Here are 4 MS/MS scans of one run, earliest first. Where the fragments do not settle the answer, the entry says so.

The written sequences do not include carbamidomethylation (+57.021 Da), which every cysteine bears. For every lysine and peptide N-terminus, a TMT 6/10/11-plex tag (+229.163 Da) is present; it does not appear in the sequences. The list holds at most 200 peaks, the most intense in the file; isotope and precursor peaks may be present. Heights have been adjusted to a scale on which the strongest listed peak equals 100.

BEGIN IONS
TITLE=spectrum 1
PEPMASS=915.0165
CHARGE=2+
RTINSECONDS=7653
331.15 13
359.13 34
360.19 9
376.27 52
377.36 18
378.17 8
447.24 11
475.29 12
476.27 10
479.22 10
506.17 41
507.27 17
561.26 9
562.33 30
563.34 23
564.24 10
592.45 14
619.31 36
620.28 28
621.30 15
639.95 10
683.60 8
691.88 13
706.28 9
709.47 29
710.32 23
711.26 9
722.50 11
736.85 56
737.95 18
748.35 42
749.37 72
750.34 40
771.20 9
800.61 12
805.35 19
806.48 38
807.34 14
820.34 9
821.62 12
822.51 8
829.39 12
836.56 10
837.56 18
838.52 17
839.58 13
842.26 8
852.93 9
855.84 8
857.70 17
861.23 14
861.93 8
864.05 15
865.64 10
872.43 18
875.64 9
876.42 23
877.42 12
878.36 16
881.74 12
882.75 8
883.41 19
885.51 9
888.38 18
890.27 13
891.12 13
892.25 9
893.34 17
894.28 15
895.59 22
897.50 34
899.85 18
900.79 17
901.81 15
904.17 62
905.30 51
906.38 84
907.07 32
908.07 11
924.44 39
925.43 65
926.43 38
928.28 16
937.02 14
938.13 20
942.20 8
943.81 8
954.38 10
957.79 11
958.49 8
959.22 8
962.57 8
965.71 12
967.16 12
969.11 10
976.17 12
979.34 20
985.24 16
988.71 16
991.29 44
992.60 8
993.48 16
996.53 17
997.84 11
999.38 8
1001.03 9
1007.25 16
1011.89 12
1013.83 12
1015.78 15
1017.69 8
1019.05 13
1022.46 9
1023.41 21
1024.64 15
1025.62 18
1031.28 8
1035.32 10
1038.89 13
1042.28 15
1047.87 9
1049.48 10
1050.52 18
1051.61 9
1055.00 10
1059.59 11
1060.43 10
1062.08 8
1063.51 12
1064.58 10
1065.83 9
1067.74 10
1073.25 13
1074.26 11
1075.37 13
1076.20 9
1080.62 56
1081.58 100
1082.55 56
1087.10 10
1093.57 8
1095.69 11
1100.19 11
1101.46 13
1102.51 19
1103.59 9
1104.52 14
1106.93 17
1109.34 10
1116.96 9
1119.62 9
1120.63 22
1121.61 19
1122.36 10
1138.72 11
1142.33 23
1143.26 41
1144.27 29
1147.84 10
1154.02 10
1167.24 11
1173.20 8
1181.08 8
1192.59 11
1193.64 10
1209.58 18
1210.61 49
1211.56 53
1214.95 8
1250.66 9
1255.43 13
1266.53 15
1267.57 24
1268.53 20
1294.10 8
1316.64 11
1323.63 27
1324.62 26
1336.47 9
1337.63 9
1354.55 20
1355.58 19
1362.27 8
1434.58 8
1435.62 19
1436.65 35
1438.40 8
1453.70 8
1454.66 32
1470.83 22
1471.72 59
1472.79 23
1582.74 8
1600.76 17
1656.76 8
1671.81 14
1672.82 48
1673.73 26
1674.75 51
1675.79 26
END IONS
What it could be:
  EFIEGVSQ[Deamidated]FSVK	likely
  EFIEGVSQFSVK with an M+1 precursor	long shot
Deamidation and a 13C precursor both add about 1 Da.
Measured neutral mass: 1828.018 Da
Peaks accounted for, taking the likeliest candidate: [(331.15, "a1"), (359.13, "b1"), (360.19, "b1 isotope"), (376.27, "y1"), (377.36, "y1 isotope"), (475.29, "y2"), (506.17, "b2"), (507.27, "b2 isotope"), (562.33, "y3"), (619.31, "b3"), (709.47, "y4"), (748.35, "b4"), (805.35, "b5"), (925.43, "y6"), (926.43, "y6 isotope"), (1081.58, "y8"), (1082.55, "y8 isotope"), (1102.51, "b8-H2O"), (1103.59, "b8-H2O isotope"), (1210.61, "y9"), (1267.57, "b9"), (1268.53, "b9 isotope"), (1323.63, "y10"), (1324.62, "y10 isotope"), (1354.55, "b10"), (1355.58, "b10 isotope"), (1436.65, "b11-NH3"), (1453.70, "b11"), (1470.83, "y11")]

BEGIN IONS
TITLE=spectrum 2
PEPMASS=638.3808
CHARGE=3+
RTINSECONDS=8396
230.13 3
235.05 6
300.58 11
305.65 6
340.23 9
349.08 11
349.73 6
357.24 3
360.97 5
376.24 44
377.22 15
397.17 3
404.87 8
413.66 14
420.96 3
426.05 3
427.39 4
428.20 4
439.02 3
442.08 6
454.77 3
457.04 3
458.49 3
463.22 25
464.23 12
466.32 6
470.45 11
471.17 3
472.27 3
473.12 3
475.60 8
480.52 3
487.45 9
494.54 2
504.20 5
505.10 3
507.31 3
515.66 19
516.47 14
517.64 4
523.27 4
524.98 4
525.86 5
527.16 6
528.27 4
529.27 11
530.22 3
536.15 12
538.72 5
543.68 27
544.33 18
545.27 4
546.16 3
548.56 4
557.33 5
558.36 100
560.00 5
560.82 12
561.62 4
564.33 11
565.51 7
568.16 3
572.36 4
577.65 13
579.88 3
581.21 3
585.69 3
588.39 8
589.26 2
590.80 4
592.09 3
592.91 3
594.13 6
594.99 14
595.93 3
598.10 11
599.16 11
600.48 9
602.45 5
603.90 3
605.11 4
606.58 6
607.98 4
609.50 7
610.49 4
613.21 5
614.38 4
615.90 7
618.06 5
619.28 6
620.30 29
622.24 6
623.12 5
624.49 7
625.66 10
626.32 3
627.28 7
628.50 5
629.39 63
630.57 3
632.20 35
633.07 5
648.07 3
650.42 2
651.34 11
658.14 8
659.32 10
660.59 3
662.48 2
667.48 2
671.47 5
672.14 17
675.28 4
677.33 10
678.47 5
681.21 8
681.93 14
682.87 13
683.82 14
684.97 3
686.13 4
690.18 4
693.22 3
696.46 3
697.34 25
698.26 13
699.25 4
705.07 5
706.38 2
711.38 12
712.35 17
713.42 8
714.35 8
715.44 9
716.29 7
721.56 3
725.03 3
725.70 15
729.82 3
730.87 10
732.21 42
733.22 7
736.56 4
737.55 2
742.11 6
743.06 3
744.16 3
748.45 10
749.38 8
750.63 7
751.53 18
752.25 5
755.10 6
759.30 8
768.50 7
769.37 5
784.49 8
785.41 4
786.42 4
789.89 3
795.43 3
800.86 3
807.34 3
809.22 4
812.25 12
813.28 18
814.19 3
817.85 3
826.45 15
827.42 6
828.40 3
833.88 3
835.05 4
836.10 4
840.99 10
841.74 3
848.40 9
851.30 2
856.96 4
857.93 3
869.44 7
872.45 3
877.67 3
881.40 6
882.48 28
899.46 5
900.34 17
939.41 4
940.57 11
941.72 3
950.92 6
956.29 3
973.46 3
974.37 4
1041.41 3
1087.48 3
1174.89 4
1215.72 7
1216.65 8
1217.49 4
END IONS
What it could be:
  ELAAVLLFEPHSK with an M+1 precursor	near certain
Elemental formula: C84[13C]8H148N18[15N]2O23
Calculated mass: 1911.1235 Da
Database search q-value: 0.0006
Measured neutral mass: 1912.121 Da (M+1 peak)
Residues whose order the peaks leave open: E1-V5, F8-E9, P10-H11
Peaks accounted for: [(376.24, "y1"), (377.22, "y1 isotope"), (413.66, "b6²⁺ or y5²⁺"), (463.22, "y2"), (470.45, "b7²⁺"), (487.45, "y6²⁺"), (543.68, "y7²⁺ or b8²⁺"), (600.48, "y8²⁺"), (632.20, "prec-H2O³⁺"), (697.34, "y4"), (698.26, "y4 isotope"), (725.70, "b11²⁺"), (826.45, "y5 or b6"), (973.46, "y6"), (1215.72, "b9")]

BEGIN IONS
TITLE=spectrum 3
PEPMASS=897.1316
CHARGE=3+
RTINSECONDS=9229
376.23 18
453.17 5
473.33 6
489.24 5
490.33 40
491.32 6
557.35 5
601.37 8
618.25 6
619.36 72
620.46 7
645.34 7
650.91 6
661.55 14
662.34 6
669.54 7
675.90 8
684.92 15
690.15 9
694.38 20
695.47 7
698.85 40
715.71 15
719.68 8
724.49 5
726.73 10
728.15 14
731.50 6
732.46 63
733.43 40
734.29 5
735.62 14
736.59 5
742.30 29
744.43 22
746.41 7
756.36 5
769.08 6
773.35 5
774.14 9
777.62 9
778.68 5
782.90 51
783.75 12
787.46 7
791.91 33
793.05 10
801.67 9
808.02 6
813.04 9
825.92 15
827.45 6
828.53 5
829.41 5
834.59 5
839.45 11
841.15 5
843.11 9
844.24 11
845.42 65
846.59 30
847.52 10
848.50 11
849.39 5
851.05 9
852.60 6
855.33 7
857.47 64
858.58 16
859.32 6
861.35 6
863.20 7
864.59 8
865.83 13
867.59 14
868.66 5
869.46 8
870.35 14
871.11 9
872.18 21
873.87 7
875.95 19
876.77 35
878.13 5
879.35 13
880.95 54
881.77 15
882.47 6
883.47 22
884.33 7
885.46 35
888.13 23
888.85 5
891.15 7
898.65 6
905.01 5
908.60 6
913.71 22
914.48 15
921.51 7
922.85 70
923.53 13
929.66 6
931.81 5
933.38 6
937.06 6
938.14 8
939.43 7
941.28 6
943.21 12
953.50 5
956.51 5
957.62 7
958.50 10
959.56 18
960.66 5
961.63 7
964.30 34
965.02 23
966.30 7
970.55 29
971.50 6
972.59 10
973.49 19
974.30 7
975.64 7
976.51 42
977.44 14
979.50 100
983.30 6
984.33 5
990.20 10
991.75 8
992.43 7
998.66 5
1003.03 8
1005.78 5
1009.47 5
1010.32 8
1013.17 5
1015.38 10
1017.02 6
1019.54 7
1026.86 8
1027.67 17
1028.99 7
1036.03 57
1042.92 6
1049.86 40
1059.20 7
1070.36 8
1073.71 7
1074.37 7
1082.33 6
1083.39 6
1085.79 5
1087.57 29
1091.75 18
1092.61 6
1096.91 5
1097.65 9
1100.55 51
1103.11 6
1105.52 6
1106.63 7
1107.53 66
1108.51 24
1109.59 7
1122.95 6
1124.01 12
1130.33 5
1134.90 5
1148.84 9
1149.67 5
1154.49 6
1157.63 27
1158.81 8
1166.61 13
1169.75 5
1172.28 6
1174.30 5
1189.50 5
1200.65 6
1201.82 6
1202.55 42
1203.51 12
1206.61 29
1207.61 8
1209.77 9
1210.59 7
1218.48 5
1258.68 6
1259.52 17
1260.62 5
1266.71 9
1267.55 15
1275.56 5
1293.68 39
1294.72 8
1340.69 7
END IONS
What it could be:
  QTWTVQNN[Deamidated]GHSVMMLLENK	very likely
Elemental formula: C111[13C]8H191N29[15N]2O35S2
Calculated mass: 2688.3769 Da
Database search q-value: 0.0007
Measured neutral mass: 2688.373 Da
Residues whose order the peaks leave open: T2-W3, V5-Q6, M14-L15
Peaks accounted for: [(376.23, "y1"), (490.33, "y2"), (491.32, "y2 isotope"), (619.36, "y3"), (620.46, "y3 isotope"), (645.34, "b3"), (698.85, "b10²⁺"), (732.46, "y4"), (742.30, "b11²⁺"), (744.43, "y11²⁺ or y17³⁺"), (746.41, "b4"), (782.90, "b12-H2O²⁺"), (791.91, "b12²⁺"), (845.42, "b5 or y5"), (848.50, "b13-H2O²⁺"), (857.47, "b13²⁺"), (922.85, "y14²⁺ or b14²⁺"), (958.50, "y6-H2O"), (970.55, "b15-H2O²⁺"), (972.59, "y15²⁺"), (973.49, "b6"), (974.30, "b6 isotope"), (976.51, "y6"), (977.44, "y6 isotope"), (979.50, "b15²⁺"), (1036.03, "b16²⁺"), (1087.57, "b7"), (1100.55, "b17²⁺"), (1107.53, "y7"), (1108.51, "y7 isotope"), (1157.63, "b18²⁺ or y18-H2O²⁺"), (1166.61, "y18²⁺"), (1202.55, "b8"), (1203.51, "b8 isotope"), (1206.61, "y8"), (1207.61, "y8 isotope"), (1259.52, "b9"), (1260.62, "b9 isotope"), (1293.68, "y9"), (1294.72, "y9 isotope")]

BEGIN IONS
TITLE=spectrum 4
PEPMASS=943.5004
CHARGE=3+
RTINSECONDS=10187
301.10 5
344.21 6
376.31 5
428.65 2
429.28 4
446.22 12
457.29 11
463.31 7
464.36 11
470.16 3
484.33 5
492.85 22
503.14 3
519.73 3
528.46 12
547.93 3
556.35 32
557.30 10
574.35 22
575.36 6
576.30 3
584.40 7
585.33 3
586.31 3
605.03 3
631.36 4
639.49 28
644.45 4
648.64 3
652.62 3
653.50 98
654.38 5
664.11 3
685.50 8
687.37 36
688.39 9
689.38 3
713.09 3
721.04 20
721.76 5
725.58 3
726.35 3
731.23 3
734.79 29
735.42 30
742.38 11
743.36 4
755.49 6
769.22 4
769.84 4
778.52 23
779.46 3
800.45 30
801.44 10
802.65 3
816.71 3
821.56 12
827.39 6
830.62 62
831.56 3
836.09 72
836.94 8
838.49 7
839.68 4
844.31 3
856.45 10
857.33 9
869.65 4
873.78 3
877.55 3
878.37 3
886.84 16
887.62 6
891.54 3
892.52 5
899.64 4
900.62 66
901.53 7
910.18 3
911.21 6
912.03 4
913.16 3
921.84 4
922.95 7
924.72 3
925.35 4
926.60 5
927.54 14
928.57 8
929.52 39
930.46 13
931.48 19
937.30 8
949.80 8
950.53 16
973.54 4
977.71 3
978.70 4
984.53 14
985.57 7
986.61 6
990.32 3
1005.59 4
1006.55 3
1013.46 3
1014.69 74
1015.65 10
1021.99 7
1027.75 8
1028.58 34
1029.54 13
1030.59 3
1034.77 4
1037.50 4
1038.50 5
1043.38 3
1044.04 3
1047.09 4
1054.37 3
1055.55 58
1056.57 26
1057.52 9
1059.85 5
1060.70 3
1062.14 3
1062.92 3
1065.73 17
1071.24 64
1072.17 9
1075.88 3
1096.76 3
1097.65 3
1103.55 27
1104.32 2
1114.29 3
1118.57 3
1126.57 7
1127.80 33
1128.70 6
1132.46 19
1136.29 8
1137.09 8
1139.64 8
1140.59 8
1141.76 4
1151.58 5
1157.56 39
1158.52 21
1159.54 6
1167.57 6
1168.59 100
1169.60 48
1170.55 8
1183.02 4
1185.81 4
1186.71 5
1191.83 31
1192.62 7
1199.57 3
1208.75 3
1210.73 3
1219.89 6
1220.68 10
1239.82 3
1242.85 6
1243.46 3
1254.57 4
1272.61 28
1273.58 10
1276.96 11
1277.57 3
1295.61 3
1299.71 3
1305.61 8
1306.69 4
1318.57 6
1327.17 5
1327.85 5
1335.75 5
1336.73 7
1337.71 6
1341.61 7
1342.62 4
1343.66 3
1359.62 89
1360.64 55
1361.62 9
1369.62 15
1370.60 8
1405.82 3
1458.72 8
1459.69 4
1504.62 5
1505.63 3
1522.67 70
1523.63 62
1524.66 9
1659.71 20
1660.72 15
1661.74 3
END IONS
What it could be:
  NLVWNAGALHYSDEVEIIQGLTR with an M+1 precursor	very likely
Elemental formula: C124[13C]4H200N33[15N]O38
Calculated mass: 2826.4867 Da
Measured neutral mass: 2827.479 Da (M+1 peak)
Residues whose order the peaks leave open: G20-L21, T22-R23
Peaks accounted for: [(344.21, "b1"), (446.22, "y4"), (457.29, "b2"), (464.36, "b6²⁺"), (492.85, "b7²⁺"), (528.46, "b8²⁺ or a3"), (556.35, "b3"), (574.35, "y5"), (575.36, "y5 isotope"), (653.50, "b10²⁺"), (687.37, "y6"), (688.39, "y6 isotope"), (734.79, "b11²⁺"), (742.38, "b4"), (743.36, "b4 isotope"), (778.52, "b12²⁺"), (800.45, "y7"), (801.44, "y7 isotope"), (821.56, "y14-H2O²⁺"), (830.62, "y14²⁺"), (836.09, "b13²⁺"), (856.45, "b5"), (886.84, "y15²⁺"), (900.62, "b14²⁺"), (927.54, "b6"), (928.57, "b6 isotope"), (929.52, "y8"), (930.46, "y8 isotope"), (949.80, "b15²⁺"), (984.53, "b7"), (985.57, "b7 isotope"), (1014.69, "b16²⁺"), (1028.58, "y9"), (1029.54, "y9 isotope"), (1037.50, "b8-H2O"), (1055.55, "b8"), (1056.57, "b8 isotope"), (1071.24, "b17²⁺"), (1127.80, "b18²⁺"), (1139.64, "y10-H2O"), (1157.56, "y10"), (1158.52, "y10 isotope"), (1168.59, "b9"), (1169.60, "b9 isotope"), (1191.83, "b19²⁺"), (1272.61, "y11"), (1273.58, "y11 isotope"), (1276.96, "b21²⁺"), (1305.61, "b10"), (1306.69, "b10 isotope"), (1359.62, "y12"), (1360.64, "y12 isotope"), (1522.67, "y13"), (1523.63, "y13 isotope"), (1659.71, "y14"), (1660.72, "y14 isotope")]

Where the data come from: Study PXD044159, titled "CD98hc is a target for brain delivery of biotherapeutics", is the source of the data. The sample material stems from Homo sapiens. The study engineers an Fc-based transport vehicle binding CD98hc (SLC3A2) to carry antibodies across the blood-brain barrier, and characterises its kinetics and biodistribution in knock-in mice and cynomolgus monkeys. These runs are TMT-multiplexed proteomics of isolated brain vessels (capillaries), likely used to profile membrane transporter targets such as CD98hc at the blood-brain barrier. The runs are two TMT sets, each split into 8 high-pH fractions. The digest was prepared with trypsin. These are CID spectra acquired on Orbitrap Fusion. Fragments were measured at unit resolution, so match them within 0.5 m/z.